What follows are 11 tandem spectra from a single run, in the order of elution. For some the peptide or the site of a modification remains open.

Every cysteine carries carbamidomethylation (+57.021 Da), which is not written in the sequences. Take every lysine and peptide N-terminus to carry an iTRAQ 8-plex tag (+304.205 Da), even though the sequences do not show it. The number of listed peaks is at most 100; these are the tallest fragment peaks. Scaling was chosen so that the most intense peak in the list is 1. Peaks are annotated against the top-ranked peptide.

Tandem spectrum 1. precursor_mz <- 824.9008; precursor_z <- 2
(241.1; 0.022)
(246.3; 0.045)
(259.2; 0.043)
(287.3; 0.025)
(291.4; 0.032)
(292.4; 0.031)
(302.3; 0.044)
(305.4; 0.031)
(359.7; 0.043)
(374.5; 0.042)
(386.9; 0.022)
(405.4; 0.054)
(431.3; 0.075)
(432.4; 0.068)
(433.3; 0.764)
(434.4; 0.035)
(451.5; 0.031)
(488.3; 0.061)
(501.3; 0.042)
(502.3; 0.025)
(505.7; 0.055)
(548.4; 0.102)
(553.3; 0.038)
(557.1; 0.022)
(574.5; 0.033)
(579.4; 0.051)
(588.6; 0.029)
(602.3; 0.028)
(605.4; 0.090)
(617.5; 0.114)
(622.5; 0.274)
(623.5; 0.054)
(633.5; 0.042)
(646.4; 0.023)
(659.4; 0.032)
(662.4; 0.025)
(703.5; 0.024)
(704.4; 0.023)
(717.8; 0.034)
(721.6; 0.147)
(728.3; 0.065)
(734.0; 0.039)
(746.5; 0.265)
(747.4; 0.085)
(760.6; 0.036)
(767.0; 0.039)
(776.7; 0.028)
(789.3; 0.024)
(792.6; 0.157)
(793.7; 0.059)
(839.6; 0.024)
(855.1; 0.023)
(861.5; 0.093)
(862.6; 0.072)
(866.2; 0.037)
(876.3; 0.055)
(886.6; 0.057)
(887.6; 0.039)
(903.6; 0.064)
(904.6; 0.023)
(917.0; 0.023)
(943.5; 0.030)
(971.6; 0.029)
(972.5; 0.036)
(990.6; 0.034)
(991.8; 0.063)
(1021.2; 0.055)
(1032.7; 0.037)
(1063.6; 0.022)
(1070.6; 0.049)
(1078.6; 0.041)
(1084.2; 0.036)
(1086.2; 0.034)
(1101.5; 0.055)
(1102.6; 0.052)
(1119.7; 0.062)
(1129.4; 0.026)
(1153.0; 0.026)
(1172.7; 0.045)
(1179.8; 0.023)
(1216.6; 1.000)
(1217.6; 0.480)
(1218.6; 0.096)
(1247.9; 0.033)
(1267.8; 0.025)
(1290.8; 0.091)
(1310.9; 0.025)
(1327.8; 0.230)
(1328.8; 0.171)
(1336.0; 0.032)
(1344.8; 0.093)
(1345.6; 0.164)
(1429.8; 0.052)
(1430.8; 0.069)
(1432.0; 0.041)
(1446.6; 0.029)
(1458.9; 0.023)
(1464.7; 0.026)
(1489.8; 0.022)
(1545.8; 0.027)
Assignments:
246.3 → y2 +AR
617.5 → y5 +EEL
746.5 → y6 +E
861.5 → y7 +D
431.3 → y7 2+
990.6 → y8 +E
1216.6 → y10 +PE
433.3 → b1 +Q
659.4 → b3 +PE
903.6 → b5 +ED
1032.7 → b6 +E
1290.8 → b8 +EE
972.5 → y8-H2O
1101.5 → y9-H2O
886.6 → b5-NH3
405.4 → a1
760.6 → a4
434.4 → b1 isotope
747.4 → y6 isotope
887.6 → b5-NH3 isotope
904.6 → b5 isotope
1217.6 → y10 isotope
Assignment: QPEEDEEELAR
Confidence in the match: confident

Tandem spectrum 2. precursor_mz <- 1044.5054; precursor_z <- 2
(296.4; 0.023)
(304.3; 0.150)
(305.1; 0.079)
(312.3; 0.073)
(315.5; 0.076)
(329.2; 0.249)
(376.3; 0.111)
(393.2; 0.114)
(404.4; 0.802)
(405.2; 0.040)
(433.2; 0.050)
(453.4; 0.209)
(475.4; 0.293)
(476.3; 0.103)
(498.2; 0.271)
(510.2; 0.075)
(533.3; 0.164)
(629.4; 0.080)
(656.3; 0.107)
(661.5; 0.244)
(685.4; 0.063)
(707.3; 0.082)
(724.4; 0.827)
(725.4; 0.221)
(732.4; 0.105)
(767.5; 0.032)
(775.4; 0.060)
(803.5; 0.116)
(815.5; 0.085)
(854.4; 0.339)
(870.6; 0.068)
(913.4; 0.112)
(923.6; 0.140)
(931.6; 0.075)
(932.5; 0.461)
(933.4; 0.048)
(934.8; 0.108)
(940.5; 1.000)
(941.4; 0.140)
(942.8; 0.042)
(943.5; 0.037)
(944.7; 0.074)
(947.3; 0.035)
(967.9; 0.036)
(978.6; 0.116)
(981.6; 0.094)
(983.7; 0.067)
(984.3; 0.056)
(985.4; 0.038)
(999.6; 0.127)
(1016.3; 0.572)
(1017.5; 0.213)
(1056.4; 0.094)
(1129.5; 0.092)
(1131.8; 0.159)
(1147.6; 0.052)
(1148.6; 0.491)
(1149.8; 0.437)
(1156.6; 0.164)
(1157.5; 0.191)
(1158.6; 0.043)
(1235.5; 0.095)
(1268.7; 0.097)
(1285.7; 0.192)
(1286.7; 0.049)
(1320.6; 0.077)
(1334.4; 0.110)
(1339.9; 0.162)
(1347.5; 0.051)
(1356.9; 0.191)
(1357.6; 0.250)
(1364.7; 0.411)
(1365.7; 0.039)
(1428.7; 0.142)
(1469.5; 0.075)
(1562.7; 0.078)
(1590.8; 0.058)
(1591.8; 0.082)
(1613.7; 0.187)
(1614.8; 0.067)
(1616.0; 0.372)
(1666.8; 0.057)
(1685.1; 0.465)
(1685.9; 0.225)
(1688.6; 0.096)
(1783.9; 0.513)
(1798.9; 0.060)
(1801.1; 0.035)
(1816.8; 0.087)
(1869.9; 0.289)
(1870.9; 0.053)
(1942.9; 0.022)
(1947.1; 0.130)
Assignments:
498.2 → y4
724.4 → y6 +PE
940.5 → y8 +SE
1156.6 → y10 +TD
1285.7 → y11 +E
1613.7 → y15
404.4 → b1 +V
475.4 → b2 +A
661.5 → b4 +GE
732.4 → b5 +A
803.5 → b6 +A
932.5 → b7 +E
1148.6 → b9 +TD
1364.7 → b11 +SE
1590.8 → b13 +PE
1666.8 → y16-H2O
1798.9 → b15-H2O
376.3 → a1
405.2 → b1 isotope
476.3 → b2 isotope
725.4 → y6 isotope
933.4 → b7 isotope
941.4 → y8 isotope
1149.8 → b9 isotope
1286.7 → y11 isotope
1365.7 → b11 isotope
1614.8 → y15 isotope
Assignment: VAGEAAETDSEPEPEPR
Confidence in the match: confident

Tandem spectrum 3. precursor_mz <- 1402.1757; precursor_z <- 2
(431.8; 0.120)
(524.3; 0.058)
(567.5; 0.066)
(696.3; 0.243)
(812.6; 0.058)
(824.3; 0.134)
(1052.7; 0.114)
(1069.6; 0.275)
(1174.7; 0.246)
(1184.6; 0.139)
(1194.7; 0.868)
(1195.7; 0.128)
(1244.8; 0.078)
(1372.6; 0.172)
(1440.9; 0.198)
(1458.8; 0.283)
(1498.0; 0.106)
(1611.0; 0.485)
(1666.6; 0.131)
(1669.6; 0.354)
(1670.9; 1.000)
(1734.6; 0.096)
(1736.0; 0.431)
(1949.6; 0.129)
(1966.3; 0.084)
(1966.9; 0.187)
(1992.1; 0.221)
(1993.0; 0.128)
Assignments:
812.6 → y8
1069.6 → y10 +QE
1184.6 → y11 +D
567.5 → b2 +M[Oxidation]D
696.3 → b3 +E
824.3 → b4 +Q
1194.7 → b7 +RVD
1734.6 → b13
1992.1 → b15 +QE
1052.7 → y10-NH3
1195.7 → b7 isotope
1993.0 → b15 isotope
Assignment: M[Oxidation]DEQRVDLAGSPDQEASGLPDPR
Confidence in the match: probable

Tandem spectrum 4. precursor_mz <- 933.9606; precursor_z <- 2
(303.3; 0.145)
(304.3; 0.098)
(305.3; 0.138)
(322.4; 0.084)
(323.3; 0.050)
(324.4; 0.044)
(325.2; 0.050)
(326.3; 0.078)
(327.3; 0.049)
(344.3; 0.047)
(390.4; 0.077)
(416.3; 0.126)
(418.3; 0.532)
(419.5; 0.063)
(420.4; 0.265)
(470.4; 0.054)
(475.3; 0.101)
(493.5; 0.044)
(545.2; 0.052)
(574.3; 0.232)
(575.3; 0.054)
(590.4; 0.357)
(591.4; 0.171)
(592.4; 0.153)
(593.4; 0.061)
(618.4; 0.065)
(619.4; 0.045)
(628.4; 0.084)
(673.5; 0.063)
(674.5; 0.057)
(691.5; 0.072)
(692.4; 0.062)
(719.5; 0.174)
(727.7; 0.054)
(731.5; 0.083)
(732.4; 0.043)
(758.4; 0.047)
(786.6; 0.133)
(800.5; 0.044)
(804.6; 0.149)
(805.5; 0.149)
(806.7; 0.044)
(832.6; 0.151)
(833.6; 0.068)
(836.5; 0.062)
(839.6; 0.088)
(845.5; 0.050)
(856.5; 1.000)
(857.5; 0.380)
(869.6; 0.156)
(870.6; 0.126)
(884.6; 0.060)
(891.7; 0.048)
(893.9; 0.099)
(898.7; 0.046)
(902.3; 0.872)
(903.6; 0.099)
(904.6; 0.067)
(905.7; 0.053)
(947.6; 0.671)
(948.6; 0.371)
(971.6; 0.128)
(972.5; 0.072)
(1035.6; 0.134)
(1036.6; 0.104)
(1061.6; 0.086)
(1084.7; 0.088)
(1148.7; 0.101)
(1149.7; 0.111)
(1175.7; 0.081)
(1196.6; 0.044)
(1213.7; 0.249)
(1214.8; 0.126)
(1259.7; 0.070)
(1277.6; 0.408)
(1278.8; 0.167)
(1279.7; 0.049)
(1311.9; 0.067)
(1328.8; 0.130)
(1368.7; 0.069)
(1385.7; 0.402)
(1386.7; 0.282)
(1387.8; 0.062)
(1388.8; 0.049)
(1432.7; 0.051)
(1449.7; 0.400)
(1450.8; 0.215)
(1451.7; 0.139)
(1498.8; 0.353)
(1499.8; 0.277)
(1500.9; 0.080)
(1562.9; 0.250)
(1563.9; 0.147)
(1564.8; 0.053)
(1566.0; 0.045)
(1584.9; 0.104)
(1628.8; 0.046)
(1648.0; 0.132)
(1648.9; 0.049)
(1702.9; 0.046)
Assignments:
303.3 → y2 +QR
416.3 → y3 +L
545.2 → y4 +E
1035.6 → y8
1148.7 → y9 +L
1277.6 → y10 +E
1449.7 → y12 +GD
418.3 → b1 +I
475.3 → b2 +G
590.4 → b3 +D
719.5 → b4 +E
832.6 → b5 +L
947.6 → b6 +D
1061.6 → b7 +N
1175.7 → b8 +N
1259.7 → y10-H2O
1432.7 → y12-NH3
390.4 → a1
691.5 → a4
804.6 → a5
419.5 → b1 isotope
591.4 → b3 isotope
833.6 → b5 isotope
948.6 → b6 isotope
1036.6 → y8 isotope
1450.8 → y12 isotope
Assignment: IGDELDNNM[Oxidation]ELQR
Confidence in the match: confident

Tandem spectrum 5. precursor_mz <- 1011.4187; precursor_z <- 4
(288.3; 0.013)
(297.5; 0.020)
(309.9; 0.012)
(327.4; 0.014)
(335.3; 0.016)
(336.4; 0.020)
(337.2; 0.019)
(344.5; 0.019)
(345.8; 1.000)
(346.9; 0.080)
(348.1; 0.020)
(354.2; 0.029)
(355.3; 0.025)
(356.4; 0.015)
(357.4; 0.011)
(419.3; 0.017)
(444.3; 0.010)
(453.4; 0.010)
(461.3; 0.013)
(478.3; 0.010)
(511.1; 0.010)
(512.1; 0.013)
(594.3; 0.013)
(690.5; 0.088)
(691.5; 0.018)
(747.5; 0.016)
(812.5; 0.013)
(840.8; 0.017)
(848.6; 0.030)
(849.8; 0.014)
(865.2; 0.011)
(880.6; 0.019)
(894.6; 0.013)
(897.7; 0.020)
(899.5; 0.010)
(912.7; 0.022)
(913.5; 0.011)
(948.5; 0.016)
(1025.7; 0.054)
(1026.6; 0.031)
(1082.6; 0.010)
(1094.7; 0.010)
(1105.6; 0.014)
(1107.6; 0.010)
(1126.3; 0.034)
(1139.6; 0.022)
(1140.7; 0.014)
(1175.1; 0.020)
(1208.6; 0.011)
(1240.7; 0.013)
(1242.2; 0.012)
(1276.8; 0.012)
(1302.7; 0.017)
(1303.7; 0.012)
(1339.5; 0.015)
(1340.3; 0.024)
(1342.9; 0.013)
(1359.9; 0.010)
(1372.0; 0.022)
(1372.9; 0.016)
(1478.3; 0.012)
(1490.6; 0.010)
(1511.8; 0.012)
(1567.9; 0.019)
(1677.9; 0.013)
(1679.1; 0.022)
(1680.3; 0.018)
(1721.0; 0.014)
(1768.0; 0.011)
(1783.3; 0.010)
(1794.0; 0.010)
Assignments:
912.7 → y7
848.6 → y14 2+
345.8 → b4 2+
1025.7 → b7 +GYD
1139.6 → b9 +GG
1679.1 → b14
897.7 → b15 2+ +D
690.5 → b4 or y5-H2O
913.5 → y7 isotope
1026.6 → b7 isotope
1140.7 → b9 isotope
Assignment: RGGDGYDGGYGGFDDYGGYNNYGYGNDGFDDRM[Oxidation]R
Confidence in the match: confident

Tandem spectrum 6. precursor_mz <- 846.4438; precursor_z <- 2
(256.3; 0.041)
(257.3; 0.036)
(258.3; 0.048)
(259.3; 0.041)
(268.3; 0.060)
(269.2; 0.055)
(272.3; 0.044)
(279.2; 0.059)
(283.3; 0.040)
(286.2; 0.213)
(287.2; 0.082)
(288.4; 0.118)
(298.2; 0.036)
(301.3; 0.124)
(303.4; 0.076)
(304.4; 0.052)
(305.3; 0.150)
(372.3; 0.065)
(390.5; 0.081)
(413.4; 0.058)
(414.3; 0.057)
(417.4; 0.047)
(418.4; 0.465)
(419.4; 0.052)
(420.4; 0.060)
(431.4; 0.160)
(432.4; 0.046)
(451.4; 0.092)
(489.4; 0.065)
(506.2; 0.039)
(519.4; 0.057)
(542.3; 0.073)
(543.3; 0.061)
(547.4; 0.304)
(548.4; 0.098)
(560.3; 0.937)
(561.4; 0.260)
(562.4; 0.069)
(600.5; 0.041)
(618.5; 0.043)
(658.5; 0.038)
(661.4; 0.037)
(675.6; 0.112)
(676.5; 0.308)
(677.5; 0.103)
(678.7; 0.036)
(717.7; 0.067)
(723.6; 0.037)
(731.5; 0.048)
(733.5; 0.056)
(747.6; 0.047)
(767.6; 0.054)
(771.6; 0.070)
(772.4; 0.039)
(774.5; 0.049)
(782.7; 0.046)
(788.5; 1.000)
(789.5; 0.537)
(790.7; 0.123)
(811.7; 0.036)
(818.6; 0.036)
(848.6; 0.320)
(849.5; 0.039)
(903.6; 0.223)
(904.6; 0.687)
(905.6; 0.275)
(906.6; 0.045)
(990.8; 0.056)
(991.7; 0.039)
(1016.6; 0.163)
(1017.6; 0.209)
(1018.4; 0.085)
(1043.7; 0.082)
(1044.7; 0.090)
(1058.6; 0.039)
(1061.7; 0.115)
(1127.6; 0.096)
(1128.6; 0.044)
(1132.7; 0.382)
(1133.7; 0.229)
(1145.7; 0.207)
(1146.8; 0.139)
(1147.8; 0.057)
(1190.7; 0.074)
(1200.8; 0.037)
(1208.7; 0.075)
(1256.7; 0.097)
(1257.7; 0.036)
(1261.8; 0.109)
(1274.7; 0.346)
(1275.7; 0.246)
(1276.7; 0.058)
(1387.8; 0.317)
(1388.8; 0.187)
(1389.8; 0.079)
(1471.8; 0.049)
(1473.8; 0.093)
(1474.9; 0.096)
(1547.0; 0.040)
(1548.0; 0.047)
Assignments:
303.4 → y2 +QR
431.4 → y3 +Q
560.3 → y4 +E
675.6 → y5 +D
788.5 → y6 +L
903.6 → y7 +D
1016.6 → y8 +L
1145.7 → y9 +E
1274.7 → y10 +E
418.4 → b1 +L
547.4 → b2 +E
676.5 → b3 +E
904.6 → b5 +LD
1017.6 → b6 +L
1132.7 → b7 +D
1261.8 → b8 +E
1389.8 → b9 +Q
286.2 → y2-NH3
413.4 → y3-H2O
542.3 → y4-H2O
1127.6 → y9-H2O
1256.7 → y10-H2O
771.6 → b4-H2O
390.5 → a1
519.4 → a2
419.4 → b1 isotope
432.4 → y3 isotope
548.4 → b2 isotope
561.4 → y4 isotope
677.5 → b3 isotope
905.6 → b5 isotope
1133.7 → b7 isotope
1146.8 → y9 isotope
1275.7 → y10 isotope
Assignment: LEELDLDEQQR
Confidence in the match: confident

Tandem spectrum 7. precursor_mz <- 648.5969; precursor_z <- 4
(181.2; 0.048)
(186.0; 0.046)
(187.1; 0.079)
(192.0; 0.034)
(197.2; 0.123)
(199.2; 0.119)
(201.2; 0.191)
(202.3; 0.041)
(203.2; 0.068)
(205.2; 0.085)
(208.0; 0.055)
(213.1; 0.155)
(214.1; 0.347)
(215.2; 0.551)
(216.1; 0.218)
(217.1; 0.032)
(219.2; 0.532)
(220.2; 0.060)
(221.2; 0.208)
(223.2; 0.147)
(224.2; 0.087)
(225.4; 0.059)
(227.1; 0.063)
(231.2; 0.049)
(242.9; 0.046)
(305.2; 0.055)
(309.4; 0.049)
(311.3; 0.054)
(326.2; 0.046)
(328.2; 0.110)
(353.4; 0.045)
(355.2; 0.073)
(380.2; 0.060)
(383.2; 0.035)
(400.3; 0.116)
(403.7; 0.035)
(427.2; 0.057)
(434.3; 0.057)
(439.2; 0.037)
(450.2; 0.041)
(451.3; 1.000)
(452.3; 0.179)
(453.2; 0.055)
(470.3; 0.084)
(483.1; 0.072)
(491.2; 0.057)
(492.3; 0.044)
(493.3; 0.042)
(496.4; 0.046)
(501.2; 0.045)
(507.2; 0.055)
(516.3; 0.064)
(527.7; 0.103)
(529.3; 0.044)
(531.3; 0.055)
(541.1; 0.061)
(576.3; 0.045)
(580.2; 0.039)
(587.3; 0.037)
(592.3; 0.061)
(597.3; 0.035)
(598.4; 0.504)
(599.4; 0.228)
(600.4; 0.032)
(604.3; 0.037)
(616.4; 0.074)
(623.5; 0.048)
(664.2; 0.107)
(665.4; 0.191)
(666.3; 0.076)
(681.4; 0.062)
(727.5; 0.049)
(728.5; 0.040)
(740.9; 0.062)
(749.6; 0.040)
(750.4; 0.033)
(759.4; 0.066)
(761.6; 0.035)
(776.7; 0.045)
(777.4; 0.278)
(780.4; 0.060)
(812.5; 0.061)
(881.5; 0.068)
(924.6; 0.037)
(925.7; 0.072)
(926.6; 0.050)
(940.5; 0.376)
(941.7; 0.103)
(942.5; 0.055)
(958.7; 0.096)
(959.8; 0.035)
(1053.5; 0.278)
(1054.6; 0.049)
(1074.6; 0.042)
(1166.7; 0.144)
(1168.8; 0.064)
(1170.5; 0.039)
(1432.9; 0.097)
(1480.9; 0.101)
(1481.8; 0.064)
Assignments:
451.3 → y1 +K
598.4 → y2 +F
727.5 → y3 +E
664.2 → b3 +DDE
777.4 → b4 +L
940.5 → b5 +Y
1053.5 → b6 +I
1166.7 → b7 +L
1480.9 → b10 +TNV
740.9 → b10 2+
434.3 → y1-NH3
759.4 → b4-H2O
507.2 → a2
527.7 → y6 2+ or b6 2+
452.3 → y1 isotope
599.4 → y2 isotope
941.7 → b5 isotope
1481.8 → b10 isotope
Assignment: DDELYILTNVGEPTEFK
Confidence in the match: confident

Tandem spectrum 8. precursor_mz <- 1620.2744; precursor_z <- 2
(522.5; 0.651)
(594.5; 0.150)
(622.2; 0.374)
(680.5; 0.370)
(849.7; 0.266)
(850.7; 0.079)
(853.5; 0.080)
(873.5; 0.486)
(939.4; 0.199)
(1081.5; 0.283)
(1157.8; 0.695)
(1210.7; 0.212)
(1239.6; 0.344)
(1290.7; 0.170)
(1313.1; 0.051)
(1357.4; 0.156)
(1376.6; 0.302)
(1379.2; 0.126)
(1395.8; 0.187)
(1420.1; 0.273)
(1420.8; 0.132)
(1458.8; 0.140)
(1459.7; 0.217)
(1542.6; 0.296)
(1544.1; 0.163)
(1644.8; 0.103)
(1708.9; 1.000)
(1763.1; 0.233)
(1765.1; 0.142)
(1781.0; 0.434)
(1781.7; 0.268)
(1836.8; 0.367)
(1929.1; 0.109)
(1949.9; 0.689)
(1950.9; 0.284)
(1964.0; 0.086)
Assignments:
853.5 → y7
1459.7 → y12
1949.9 → y16
622.2 → b3 +AFV
849.7 → b5 +NL
1290.7 → b9
1781.0 → b13
1763.1 → b13-H2O
594.5 → a3
850.7 → b5 isotope
1950.9 → y16 isotope
Assignment: AFVNLPTENELTFNAEEYSDISEM[Oxidation]R
Confidence in the match: probable

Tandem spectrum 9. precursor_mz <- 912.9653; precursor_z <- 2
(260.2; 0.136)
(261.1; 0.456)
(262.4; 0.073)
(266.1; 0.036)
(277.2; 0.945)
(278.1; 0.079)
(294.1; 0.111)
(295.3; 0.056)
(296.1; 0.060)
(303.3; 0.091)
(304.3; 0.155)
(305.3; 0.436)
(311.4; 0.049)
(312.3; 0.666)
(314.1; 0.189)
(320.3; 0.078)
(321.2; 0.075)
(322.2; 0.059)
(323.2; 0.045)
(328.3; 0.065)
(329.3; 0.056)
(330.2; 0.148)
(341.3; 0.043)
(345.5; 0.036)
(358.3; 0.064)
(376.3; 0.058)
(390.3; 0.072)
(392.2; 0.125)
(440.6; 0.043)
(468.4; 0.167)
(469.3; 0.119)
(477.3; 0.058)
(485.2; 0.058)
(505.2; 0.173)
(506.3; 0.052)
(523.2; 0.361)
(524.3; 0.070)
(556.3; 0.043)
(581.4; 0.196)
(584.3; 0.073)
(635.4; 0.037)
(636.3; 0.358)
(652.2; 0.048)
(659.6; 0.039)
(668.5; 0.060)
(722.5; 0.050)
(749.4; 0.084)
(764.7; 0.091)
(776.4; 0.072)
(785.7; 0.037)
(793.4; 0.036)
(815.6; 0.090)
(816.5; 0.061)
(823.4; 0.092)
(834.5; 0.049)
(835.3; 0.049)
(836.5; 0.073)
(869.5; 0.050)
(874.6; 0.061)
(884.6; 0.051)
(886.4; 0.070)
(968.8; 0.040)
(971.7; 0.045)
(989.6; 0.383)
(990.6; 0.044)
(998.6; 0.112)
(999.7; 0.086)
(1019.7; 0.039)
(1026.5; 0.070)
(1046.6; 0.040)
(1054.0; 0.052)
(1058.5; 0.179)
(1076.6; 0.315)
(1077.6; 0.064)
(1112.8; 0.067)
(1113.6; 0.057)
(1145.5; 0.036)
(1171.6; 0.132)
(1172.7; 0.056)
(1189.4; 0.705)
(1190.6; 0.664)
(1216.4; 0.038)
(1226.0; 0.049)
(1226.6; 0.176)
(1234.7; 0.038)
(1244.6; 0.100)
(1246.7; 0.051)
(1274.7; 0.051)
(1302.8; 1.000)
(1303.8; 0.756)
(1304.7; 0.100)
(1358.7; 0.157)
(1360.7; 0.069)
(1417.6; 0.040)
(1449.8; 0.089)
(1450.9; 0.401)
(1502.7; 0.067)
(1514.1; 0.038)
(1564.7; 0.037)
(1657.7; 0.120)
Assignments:
376.3 → y3 +EDI
523.2 → y4 +F
636.3 → y5 +I
749.4 → y6 +I
836.5 → y7 +S
1244.6 → y11
468.4 → b1 +Y
581.4 → b2 +L
668.5 → b3 +S
815.6 → b4 +M[Oxidation]
989.6 → b6 +SS
1076.6 → b7 +S
1302.8 → b9 +II
1449.8 → b10 +F
505.2 → y4-H2O
1226.6 → y11-H2O
884.6 → b5-H2O
971.7 → b6-H2O
1058.5 → b7-H2O
1171.6 → b8-H2O
874.6 → a5
1274.7 → a9
524.3 → y4 isotope
990.6 → b6 isotope
1077.6 → b7 isotope
1172.7 → b8-H2O isotope
1303.8 → b9 isotope
Assignment: YLSM[Oxidation]SSSIIFEDI
Confidence in the match: confident

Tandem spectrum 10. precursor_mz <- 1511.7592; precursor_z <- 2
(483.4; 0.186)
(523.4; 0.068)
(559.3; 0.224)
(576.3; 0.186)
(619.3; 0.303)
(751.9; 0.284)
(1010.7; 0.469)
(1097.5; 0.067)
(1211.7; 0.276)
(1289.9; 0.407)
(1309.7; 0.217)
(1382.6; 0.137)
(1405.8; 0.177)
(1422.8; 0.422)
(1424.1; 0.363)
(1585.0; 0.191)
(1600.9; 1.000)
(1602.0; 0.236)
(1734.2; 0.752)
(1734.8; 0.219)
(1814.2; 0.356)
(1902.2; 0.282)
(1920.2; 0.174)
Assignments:
1010.7 → y8
1097.5 → y9 +S
1309.7 → y11 +VL
1422.8 → y12 +L
1734.2 → y15 +PVD
619.3 → b3 +ISN
1289.9 → b10
1600.9 → b13 +PVD
1405.8 → y12-NH3
1602.0 → b13 isotope
Assignment: ISNGGLEEGQPVDLVLSCVDNFEAR
Confidence in the match: possible
Alternatives: LSNGGLEEGQPVDLVLSCVDNFEAR (possible)
Leucine and isoleucine cannot be told apart here.

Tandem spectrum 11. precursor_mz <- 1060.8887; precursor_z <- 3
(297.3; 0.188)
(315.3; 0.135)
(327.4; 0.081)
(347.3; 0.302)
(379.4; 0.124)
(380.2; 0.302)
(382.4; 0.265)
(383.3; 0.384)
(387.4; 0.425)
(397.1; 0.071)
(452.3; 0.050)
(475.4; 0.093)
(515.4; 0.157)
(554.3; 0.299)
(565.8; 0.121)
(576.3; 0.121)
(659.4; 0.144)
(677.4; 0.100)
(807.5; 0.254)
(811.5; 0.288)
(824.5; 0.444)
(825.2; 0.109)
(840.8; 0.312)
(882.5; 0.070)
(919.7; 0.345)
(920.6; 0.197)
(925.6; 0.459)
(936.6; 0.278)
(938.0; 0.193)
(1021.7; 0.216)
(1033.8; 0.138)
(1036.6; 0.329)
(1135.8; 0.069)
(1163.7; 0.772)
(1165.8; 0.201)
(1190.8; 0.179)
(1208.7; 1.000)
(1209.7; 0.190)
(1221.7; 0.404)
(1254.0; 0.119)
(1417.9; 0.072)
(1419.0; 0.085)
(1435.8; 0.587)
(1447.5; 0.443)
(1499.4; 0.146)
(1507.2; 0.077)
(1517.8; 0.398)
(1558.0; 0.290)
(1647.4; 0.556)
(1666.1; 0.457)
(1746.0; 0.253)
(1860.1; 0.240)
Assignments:
347.3 → y3 +DGR
576.3 → y6 +GTA
677.4 → y7 +T
824.5 → y8 +F
1036.6 → y10 +VL
1208.7 → y12 +GD
1435.8 → y14 +NI
936.6 → b5
1163.7 → b7 +LN
1746.0 → b13
1860.1 → b14 +N
807.5 → y8-NH3
1190.8 → y12-H2O
1517.8 → y15-NH3
1021.7 → a6
1135.8 → a7
659.4 → y7-H2O or b9 2+
1209.7 → y12 isotope
Assignment: LFENQLNGPESIVNIGDVLFTGTADGR
Confidence in the match: confident

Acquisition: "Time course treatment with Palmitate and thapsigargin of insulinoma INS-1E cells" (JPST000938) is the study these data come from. The origin of the sample is Rattus rattus. Recorded for this sample: material: INS-1E insulinoma cells; strain: INS-1E. Enzymatic digestion was performed using trypsin. The spectra come from LTQ Orbitrap Velos, and fragmentation was by CID. Low-resolution MS/MS; allow 0.5 m/z on fragment masses.